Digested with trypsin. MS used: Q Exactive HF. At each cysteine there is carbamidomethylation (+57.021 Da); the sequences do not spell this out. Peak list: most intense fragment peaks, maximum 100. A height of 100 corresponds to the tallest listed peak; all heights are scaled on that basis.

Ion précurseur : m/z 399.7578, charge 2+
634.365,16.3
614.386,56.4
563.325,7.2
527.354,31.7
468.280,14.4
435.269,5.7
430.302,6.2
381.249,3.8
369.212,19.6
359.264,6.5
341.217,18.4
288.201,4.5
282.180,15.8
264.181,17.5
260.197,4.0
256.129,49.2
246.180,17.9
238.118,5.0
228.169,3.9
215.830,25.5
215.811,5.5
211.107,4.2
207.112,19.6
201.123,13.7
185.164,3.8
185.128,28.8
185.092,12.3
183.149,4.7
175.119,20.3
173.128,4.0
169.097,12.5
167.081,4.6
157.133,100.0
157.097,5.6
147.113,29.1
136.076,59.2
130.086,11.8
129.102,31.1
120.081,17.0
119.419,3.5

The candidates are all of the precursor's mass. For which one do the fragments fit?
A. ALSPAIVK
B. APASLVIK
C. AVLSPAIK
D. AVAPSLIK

Best fit: A

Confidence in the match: firm
Peak assignments:
ion	m/z
y1-H2O	129.102
y1-NH3	130.086
y1	147.113
internal-SP-CO	157.097
a2	157.133
internal-SP-H2O	167.081
internal-PA	169.097
internal-LS-CO	173.128
internal-SP	185.092
b2	185.128
internal-LS	201.123
y2-H2O	228.169
internal-SPA-H2O	238.118
y2	246.180
internal-SPA	256.129
y5²⁺	264.181
internal-PAI	282.180
a4	341.217
y3	359.264
b4	369.212
internal-PAIV	381.249
y4	430.302
y5	527.354
y6	614.386